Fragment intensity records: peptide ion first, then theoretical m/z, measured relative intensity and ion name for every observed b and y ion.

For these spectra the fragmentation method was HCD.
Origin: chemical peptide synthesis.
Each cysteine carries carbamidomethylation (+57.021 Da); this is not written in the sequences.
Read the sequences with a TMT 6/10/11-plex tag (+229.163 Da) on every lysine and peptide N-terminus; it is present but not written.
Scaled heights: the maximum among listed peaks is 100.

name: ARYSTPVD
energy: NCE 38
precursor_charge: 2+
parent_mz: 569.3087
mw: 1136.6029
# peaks
    moz:134.045 y:8.9 annotation:y1
    moz:233.113 y:16.5 annotation:y2
    moz:330.166 y:97.5 annotation:y3
    moz:354.206 y:13.9 annotation:b4^2
    moz:404.729 y:48.1 annotation:b5^2
    moz:453.256 y:50.6 annotation:b6^2
    moz:457.308 y:10.1 annotation:b2
    moz:502.790 y:100.0 annotation:b7^2
    moz:620.372 y:6.3 annotation:b3
    moz:707.404 y:10.1 annotation:b4
    moz:808.451 y:35.4 annotation:b5

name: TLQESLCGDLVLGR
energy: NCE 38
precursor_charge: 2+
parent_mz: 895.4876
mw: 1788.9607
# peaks
    moz:175.119 y:36.0 annotation:y1
    moz:232.140 y:14.0 annotation:y2
    moz:331.218 y:68.0 annotation:b1
    moz:345.224 y:15.0 annotation:y3
    moz:444.302 y:42.0 annotation:b2
    moz:557.377 y:100.0 annotation:y5
    moz:572.361 y:34.0 annotation:b3
    moz:672.404 y:4.0 annotation:y6
    moz:701.403 y:35.0 annotation:b4
    moz:788.435 y:22.0 annotation:b5
    moz:889.456 y:14.0 annotation:y8
    moz:901.519 y:20.0 annotation:b6
    moz:1002.540 y:8.0 annotation:y9
    moz:1089.572 y:20.0 annotation:y10
    moz:1218.615 y:10.0 annotation:y11
    moz:1233.598 y:32.0 annotation:b9
    moz:1346.682 y:17.0 annotation:b10
    moz:1445.751 y:4.0 annotation:b11
    moz:1459.757 y:8.0 annotation:y13

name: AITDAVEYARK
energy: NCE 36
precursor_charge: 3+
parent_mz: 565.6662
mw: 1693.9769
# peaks
    moz:301.207 y:27.0 annotation:b1
    moz:302.211 y:6.0 annotation:y3^2
    moz:376.276 y:32.0 annotation:y1
    moz:383.742 y:52.0 annotation:y4^2
    moz:414.291 y:17.0 annotation:b2
    moz:448.264 y:5.0 annotation:y5^2
    moz:497.798 y:3.0 annotation:y6^2
    moz:515.339 y:24.0 annotation:b3
    moz:532.377 y:3.0 annotation:y2
    moz:533.316 y:100.0 annotation:y7^2
    moz:590.830 y:7.0 annotation:y8^2
    moz:603.414 y:2.0 annotation:y3
    moz:630.366 y:87.0 annotation:b4
    moz:641.354 y:24.0 annotation:y9^2
    moz:660.361 y:7.0 annotation:b10^2
    moz:697.896 y:31.0 annotation:y10^2
    moz:701.403 y:68.0 annotation:b5
    moz:766.477 y:5.0 annotation:y4
    moz:800.472 y:31.0 annotation:b6
    moz:895.520 y:9.0 annotation:y5
    moz:929.514 y:35.0 annotation:b7
    moz:994.588 y:5.0 annotation:y6
    moz:1065.625 y:5.0 annotation:y7
    moz:1092.578 y:3.0 annotation:b8
    moz:1163.615 y:5.0 annotation:b9
    moz:1180.652 y:9.0 annotation:y8
    moz:1281.700 y:11.0 annotation:y9

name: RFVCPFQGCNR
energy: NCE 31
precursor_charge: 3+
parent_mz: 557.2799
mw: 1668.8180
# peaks
    moz:175.119 y:42.0 annotation:y1
    moz:193.639 y:11.0 annotation:b1^2
    moz:267.173 y:9.0 annotation:b2^2
    moz:289.162 y:6.0 annotation:y2
    moz:316.708 y:15.0 annotation:b3^2
    moz:317.640 y:3.0 annotation:y5^2
    moz:386.271 y:6.0 annotation:b1
    moz:396.723 y:68.0 annotation:b4^2
    moz:439.701 y:29.0 annotation:y7^2
    moz:445.249 y:35.0 annotation:b5^2
    moz:449.193 y:7.0 annotation:y3
    moz:506.214 y:81.0 annotation:y4
    moz:518.784 y:54.0 annotation:b6^2
    moz:519.716 y:9.0 annotation:y8^2
    moz:533.340 y:3.0 annotation:b2
    moz:582.813 y:71.0 annotation:b7^2
    moz:611.324 y:36.0 annotation:b8^2
    moz:632.408 y:12.0 annotation:b3
    moz:634.273 y:94.0 annotation:y5
    moz:691.339 y:29.0 annotation:b9^2
    moz:748.360 y:33.0 annotation:b10^2
    moz:781.341 y:35.0 annotation:y6
    moz:792.439 y:11.0 annotation:b4
    moz:878.394 y:100.0 annotation:y7
    moz:1036.560 y:9.0 annotation:b6
    moz:1038.424 y:11.0 annotation:y8
    moz:1137.493 y:5.0 annotation:y9
    moz:1284.561 y:3.0 annotation:y10

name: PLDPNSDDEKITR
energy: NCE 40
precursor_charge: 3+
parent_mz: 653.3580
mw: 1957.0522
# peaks
    moz:175.119 y:44.0 annotation:y1
    moz:276.167 y:6.0 annotation:y2
    moz:373.758 y:9.0 annotation:y4^2
    moz:389.251 y:3.0 annotation:y3
    moz:438.279 y:24.0 annotation:y5^2
    moz:440.307 y:13.0 annotation:b2
    moz:495.793 y:21.0 annotation:y6^2
    moz:553.306 y:3.0 annotation:y7^2
    moz:555.334 y:100.0 annotation:b3
    moz:596.822 y:2.0 annotation:y8^2
    moz:702.370 y:78.0 annotation:y10^2
    moz:746.509 y:4.0 annotation:y4
    moz:759.883 y:3.0 annotation:y11^2
    moz:766.430 y:6.0 annotation:b5
    moz:785.412 y:5.0 annotation:b10^2
    moz:875.551 y:7.0 annotation:y5
    moz:892.478 y:7.0 annotation:b12^2
    moz:968.489 y:7.0 annotation:b7
    moz:990.578 y:6.0 annotation:y6
    moz:1083.516 y:8.0 annotation:b8
    moz:1105.605 y:5.0 annotation:y7
    moz:1192.637 y:5.0 annotation:y8
    moz:1306.680 y:3.0 annotation:y9
    moz:1403.733 y:14.0 annotation:y10

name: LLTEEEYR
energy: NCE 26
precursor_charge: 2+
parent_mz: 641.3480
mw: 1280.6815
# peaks
    moz:175.119 y:31.0 annotation:y1
    moz:338.182 y:89.0 annotation:y2
    moz:343.254 y:34.0 annotation:b1
    moz:456.338 y:16.0 annotation:b2
    moz:467.225 y:18.0 annotation:y3
    moz:557.386 y:8.0 annotation:b3
    moz:596.267 y:25.0 annotation:y4
    moz:686.429 y:24.0 annotation:b4
    moz:725.310 y:5.0 annotation:y5
    moz:815.471 y:36.0 annotation:b5
    moz:826.358 y:14.0 annotation:y6
    moz:939.442 y:38.0 annotation:y7
    moz:944.514 y:100.0 annotation:b6
    moz:1107.577 y:22.0 annotation:b7

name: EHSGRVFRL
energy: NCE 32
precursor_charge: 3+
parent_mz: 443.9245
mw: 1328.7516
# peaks
    moz:132.102 y:16.7 annotation:y1
    moz:248.639 y:66.7 annotation:b2^2
    moz:292.156 y:33.3 annotation:b3^2
    moz:359.213 y:100.0 annotation:b1
    moz:398.717 y:66.7 annotation:b5^2
    moz:435.271 y:50.0 annotation:y3
    moz:486.280 y:83.4 annotation:y8^2
    moz:496.272 y:66.7 annotation:b2
    moz:521.785 y:33.3 annotation:b7^2
    moz:534.340 y:66.7 annotation:y4

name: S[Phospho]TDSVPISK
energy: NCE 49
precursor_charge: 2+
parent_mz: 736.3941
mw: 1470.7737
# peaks
    moz:376.276 y:56.0 annotation:y1
    moz:463.308 y:100.0 annotation:y2
    moz:576.392 y:17.0 annotation:y3
    moz:613.243 y:6.0 annotation:b3

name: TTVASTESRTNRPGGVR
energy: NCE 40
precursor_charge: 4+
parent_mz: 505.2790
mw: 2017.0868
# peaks
    moz:175.119 y:62.0 annotation:y1
    moz:243.145 y:11.0 annotation:y5^2
    moz:331.218 y:29.0 annotation:b1
    moz:367.207 y:64.0 annotation:y10^3
    moz:378.217 y:7.0 annotation:y7^2
    moz:388.230 y:26.0 annotation:y4
    moz:428.741 y:23.0 annotation:y8^2
    moz:432.266 y:100.0 annotation:b2
    moz:485.283 y:87.0 annotation:y5
    moz:496.594 y:6.0 annotation:y14^3
    moz:511.944 y:10.0 annotation:b12^3
    moz:529.617 y:6.0 annotation:y15^3
    moz:531.334 y:80.0 annotation:b3
    moz:563.299 y:21.0 annotation:y16^3
    moz:582.310 y:18.0 annotation:b15^3
    moz:602.371 y:42.0 annotation:b4
    moz:689.403 y:22.0 annotation:b5
    moz:708.869 y:7.0 annotation:y13^2
    moz:744.387 y:13.0 annotation:y14^2
    moz:790.451 y:10.0 annotation:b6
    moz:793.922 y:15.0 annotation:y15^2
    moz:844.445 y:10.0 annotation:y16^2
    moz:919.493 y:9.0 annotation:b7

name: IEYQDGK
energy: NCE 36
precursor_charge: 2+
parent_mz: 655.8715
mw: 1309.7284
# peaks
    moz:343.254 y:28.0 annotation:b1
    moz:376.276 y:10.0 annotation:y1
    moz:433.297 y:100.0 annotation:y2
    moz:472.297 y:39.0 annotation:b2
    moz:548.324 y:19.0 annotation:y3
    moz:635.360 y:11.0 annotation:b3
    moz:676.383 y:20.0 annotation:y4
    moz:763.419 y:10.0 annotation:b4
    moz:839.446 y:35.0 annotation:y5
    moz:878.446 y:66.0 annotation:b5
    moz:968.489 y:35.0 annotation:y6

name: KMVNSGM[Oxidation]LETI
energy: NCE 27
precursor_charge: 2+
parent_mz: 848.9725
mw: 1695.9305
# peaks
    moz:132.102 y:2.0 annotation:y1
    moz:233.150 y:7.0 annotation:y2
    moz:475.276 y:1.0 annotation:y4
    moz:509.810 y:2.0 annotation:b5^2
    moz:538.320 y:2.0 annotation:b6^2
    moz:587.428 y:3.0 annotation:b1
    moz:611.838 y:25.0 annotation:b7^2
    moz:668.380 y:32.0 annotation:b8^2
    moz:718.469 y:2.0 annotation:b2
    moz:732.901 y:100.0 annotation:b9^2
    moz:783.425 y:58.0 annotation:b10^2
    moz:931.580 y:4.0 annotation:b4
    moz:1018.612 y:2.0 annotation:b5
    moz:1075.633 y:2.0 annotation:b6
    moz:1222.669 y:4.0 annotation:b7
    moz:1335.753 y:2.0 annotation:b8
    moz:1464.796 y:1.0 annotation:b9